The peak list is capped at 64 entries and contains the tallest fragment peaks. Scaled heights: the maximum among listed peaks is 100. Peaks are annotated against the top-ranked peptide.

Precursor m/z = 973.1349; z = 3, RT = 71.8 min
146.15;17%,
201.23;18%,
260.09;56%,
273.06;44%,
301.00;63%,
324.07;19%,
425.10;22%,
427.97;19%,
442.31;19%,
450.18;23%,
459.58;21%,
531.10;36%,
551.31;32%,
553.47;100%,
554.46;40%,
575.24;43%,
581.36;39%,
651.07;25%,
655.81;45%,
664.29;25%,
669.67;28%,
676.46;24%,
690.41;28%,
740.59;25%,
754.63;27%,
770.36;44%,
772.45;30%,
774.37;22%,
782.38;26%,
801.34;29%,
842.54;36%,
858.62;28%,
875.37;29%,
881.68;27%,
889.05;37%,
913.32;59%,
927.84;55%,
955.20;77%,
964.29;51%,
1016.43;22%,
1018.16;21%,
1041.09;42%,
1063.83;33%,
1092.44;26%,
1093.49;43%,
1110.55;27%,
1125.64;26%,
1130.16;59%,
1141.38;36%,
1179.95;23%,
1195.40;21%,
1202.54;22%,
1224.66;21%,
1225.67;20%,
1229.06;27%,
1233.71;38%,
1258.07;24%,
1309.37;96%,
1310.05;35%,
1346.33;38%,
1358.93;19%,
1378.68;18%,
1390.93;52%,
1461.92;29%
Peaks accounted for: 575.24 y6 | 690.41 y7 | 1378.68 y13 | 1016.43 y19^2 | 1130.16 y21^2 | 1179.95 y22^2 | 1229.06 y23^2 | 1309.37 y24^2 | 1390.93 y25^2 | 301.00 b2 | 772.45 b6 | 655.81 b11^2 | 770.36 b13^2 | 1041.09 b18^2 | 273.06 a2 | 927.84 b16^2 or y25^3
Peptide: HYC[+57.0215]VVLNPAVRDDEGQVQFDGSGQVK, 0.99
Theoretical neutral mass: 2916.3825 Da
Error: +0.1 ppm
Explained intensity: 31%
Cleavages seen: 12 of 25
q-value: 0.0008
Protein: Major vault protein (mvp, Q6P3L0)
Observed mass: 2916.383 Da

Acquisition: Species sampled: Danio rerio. Conditions of this sample: material: extracellular vesicles. Proteolysis: trypsin. The spectra come from LTQ Orbitrap, and fragmentation was by HCD. MS2 resolution: low (0.5 m/z tolerance).